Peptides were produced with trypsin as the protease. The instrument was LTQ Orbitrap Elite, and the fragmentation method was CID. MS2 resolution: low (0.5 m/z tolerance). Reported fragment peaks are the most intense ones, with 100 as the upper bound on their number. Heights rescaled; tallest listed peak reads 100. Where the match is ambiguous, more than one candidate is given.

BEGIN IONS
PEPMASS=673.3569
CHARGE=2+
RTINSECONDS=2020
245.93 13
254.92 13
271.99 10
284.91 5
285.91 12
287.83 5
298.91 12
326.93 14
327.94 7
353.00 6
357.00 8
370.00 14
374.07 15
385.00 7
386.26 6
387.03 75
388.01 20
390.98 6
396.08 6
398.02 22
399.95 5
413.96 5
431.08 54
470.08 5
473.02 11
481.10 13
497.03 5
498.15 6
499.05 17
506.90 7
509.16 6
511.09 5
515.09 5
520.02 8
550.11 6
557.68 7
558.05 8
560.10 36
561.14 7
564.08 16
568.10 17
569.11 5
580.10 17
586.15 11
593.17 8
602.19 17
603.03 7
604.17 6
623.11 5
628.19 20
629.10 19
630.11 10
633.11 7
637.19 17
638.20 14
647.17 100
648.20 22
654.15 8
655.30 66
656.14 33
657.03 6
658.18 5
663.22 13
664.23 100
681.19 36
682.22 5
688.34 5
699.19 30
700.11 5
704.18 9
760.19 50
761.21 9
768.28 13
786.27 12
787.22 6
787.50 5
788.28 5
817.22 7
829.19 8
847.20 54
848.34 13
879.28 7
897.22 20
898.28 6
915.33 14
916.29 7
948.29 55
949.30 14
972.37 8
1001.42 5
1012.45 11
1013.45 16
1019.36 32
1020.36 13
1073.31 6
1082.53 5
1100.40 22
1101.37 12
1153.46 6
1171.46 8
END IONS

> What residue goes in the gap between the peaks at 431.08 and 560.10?
The match is glutamate (E): gap 129.02, residue mass 129.04.

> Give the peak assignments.
245.93 y2, 326.93 b4, 357.00 y3-NH3, 370.00 a5, 374.07 y3, 398.02 b5, 413.96 y4-NH3, 431.08 y4, 481.10 b6-H2O, 499.05 b6, 560.10 y5, 561.14 y5+i, 568.10 b7-H2O, 569.11 b7-H2O+i, 586.15 b7, 602.19 y12^2, 647.17 y6, 648.20 y6+i, 664.23 prec-H2O^2, 681.19 b8-H2O, 682.22 b8-H2O+i, 699.19 b8, 700.11 b8+i, 760.19 y7, 761.21 y7+i, 768.28 b9-H2O, 786.27 b9, 787.22 b9+i, 847.20 y8, 848.34 y8+i, 897.22 b10-H2O, 898.28 b10-H2O+i, 915.33 b10, 916.29 b10+i, 948.29 y9, 949.30 y9+i, 972.37 b11, 1001.42 y10-H2O, 1019.36 y10, 1020.36 y10+i, 1100.40 b12, 1101.37 b12+i, 1153.46 b13-H2O, 1171.46 b13

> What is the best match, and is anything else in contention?
- AAALATSLSEGQAR (99%)

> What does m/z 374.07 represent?
m/z: 374.07 | Ion: y3 | Description: the last 3 residues (QAR), charge 1+

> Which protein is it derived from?
Apolipoprotein A1/A4/E domain-containing protein (A4A59_27465, A0A154IEI9, Rhizobium leguminosarum), residues 1111 to 1124; the same sequence is also encoded elsewhere (other genes: 4).

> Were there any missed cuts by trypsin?
Count: 0.

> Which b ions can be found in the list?
b4, b5, b6, b7, b8, b9, b10, b11, b12 and b13.